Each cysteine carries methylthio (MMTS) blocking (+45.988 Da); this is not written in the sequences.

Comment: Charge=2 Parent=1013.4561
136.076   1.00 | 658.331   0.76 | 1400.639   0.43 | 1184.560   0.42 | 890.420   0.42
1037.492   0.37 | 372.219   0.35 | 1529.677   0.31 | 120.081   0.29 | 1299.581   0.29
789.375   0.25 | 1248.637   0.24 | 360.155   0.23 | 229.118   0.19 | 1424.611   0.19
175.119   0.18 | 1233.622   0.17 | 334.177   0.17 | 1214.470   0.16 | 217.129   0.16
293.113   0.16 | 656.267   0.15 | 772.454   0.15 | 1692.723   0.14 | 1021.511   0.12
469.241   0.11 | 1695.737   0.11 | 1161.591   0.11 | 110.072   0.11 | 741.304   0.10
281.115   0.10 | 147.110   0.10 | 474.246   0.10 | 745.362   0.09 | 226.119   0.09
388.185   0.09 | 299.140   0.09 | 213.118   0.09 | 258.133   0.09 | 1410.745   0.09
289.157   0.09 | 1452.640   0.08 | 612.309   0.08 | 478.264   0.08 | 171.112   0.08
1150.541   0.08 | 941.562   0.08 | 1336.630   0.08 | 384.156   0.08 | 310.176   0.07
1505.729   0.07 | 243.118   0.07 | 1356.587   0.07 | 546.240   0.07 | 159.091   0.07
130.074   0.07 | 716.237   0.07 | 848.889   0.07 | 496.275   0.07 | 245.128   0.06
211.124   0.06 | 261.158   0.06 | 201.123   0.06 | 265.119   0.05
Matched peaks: {"y1": 175.12, "y4": 474.25, "y6": 658.33, "y7": 789.38, "y8": 890.42, "y9": 1037.49, "y10": 1184.56, "y11": 1299.58, "y12": 1400.64, "y13": 1529.68, "y14": 1692.72, "b2": 171.11, "b3": 334.18, "internal YE-CO": 265.12, "internal YE": 293.11, "internal GYY": 384.16, "immonium F": 120.08, "immonium Y": 136.08}
Rank 1: IGYYETDFFTMPSPAMR
Est. probability: 0.99
Theoretical neutral mass: 2024.9012 Da
Explained intensity: 52%
Backbone bonds with an ion: 12 of 16
From protein: Fatty-acid amide hydrolase 1 (FAAH, A0A8V1A9I7)
Location: 324-340
Taxon: Gallus gallus
Observed mass: 2024.898 Da
Order not shown by the fragments: I1-G2, P12-S13, P14-M16

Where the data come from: The sample comes from Gallus gallus. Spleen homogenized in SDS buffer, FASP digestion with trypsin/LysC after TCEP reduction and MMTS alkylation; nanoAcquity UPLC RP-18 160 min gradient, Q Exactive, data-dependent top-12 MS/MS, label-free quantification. The sample: strain: specific-pathogen-free White Leghorn; material: spleen; time: 4 days post-infection. The enzyme used for digestion was trypsin. Instrument of acquisition: Q Exactive.